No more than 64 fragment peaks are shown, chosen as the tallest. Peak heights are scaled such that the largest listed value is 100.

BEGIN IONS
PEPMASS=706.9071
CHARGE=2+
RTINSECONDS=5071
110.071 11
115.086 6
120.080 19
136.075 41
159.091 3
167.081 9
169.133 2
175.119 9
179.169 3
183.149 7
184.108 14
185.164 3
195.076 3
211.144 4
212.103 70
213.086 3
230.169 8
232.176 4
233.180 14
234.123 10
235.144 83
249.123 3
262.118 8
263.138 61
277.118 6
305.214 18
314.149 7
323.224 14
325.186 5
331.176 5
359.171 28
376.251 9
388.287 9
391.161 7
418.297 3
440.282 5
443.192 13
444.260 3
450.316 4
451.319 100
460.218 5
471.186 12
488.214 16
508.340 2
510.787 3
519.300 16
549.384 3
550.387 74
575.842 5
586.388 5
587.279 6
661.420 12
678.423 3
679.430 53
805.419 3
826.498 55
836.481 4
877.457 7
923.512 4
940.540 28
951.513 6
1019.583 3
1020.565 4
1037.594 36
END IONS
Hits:
  YVLPNFEVK(+304.21) (99%)
Modified residues: a TMTpro tag on K9; Theoretical neutral mass: 1411.8036 Da; Precursor mass error: -2.8 ppm; Share of listed intensity explained: 80%; Cleavages seen: 7 of 8; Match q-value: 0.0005; Observed mass: 1411.800 Da; Stretches of unproven order: Y1-V2
Ion assignments:
m/z 120.080: immonium F
m/z 136.075: immonium Y
m/z 183.149: internal-LP-CO
m/z 184.108: internal-PN-CO
m/z 211.144: internal-LP
m/z 212.103: internal-PN
m/z 234.123: internal-NF-CO
m/z 235.144: a2
m/z 249.123: internal-FE-CO
m/z 262.118: internal-NF
m/z 263.138: b2
m/z 277.118: internal-FE
m/z 305.214: tag ion
m/z 325.186: internal-LPN
m/z 359.171: internal-PNF
m/z 391.161: internal-NFE
m/z 451.319: y1
m/z 488.214: internal-PNFE
m/z 510.787: y6-NH3²⁺
m/z 519.300: y6²⁺
m/z 550.387: y2
m/z 575.842: y7²⁺
m/z 587.279: internal-PNFEV
m/z 661.420: y3-H2O
m/z 679.430: y3
m/z 826.498: y4
m/z 923.512: y5-NH3
m/z 940.540: y5
m/z 1019.583: y6-H2O
m/z 1020.565: y6-NH3
m/z 1037.594: y6

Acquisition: Taxon: Homo sapiens. Peptides were generated by digestion with trypsin. MS/MS on Orbitrap Exploris 480, fragmentation by HCD.